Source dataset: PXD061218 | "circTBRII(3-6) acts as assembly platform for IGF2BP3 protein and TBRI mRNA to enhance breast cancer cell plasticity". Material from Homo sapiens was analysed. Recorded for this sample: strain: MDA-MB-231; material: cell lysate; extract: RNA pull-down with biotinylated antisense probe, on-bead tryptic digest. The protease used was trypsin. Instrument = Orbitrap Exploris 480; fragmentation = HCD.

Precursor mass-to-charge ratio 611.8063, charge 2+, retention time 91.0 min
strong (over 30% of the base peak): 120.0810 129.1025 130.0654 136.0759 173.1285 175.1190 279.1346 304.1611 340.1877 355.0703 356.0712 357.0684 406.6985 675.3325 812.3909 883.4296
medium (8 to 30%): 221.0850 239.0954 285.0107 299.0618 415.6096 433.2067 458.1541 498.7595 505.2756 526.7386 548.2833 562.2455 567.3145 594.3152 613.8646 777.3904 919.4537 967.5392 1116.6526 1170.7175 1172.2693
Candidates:
  QYKQEIEER | good
Molecular formula: C52H83N15O19
Theoretical neutral mass: 1221.5990 Da
Precursor mass error: -0.8 ppm
Share of listed intensity explained: 21%
Bond coverage: 4 of 8
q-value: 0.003
Protein: Ankyrin repeat domain-containing protein 26 (ANKRD26, Q9UPS8)
Observed mass: 1221.598 Da
Stretches of unproven order: Q1-Q4, E5-I6
Peak annotations: 175.1190 -> y1, 304.1611 -> y2, 433.2067 -> y3, 675.3325 -> y5, 548.2833 -> b4, 919.4537 -> b7, 136.0759 -> immonium Y